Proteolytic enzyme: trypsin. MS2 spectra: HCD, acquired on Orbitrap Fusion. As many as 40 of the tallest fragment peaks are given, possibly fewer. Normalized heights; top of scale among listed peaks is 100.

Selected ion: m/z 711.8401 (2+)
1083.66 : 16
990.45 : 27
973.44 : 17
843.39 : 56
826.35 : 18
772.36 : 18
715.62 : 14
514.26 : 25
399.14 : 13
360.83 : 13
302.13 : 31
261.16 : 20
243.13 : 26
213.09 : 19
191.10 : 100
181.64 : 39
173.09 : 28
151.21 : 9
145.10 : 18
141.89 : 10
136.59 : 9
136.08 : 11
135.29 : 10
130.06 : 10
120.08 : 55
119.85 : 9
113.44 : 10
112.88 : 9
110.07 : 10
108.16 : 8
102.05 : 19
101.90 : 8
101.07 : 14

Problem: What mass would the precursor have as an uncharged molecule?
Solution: Take the m/z, subtract 1.00728, multiply what remains by 2, and you get 1421.666 Da.

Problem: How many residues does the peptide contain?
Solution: It contains 13 residues.

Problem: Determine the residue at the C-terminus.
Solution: Alanine, A.

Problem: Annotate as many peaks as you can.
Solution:
y2	191.10
b8	843.39
imm. F	120.08
y3-H2O	302.13
b2	173.09
b9	990.45
internal-IE	243.13
b5	514.26
internal-FI	261.16
imm. E	102.05
a2	145.10
b8-NH3	826.35
b7	772.36
b9-NH3	973.44
imm. Q	101.07

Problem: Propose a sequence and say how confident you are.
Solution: TAQNVEEAFIETA
Posterior probability: 0.99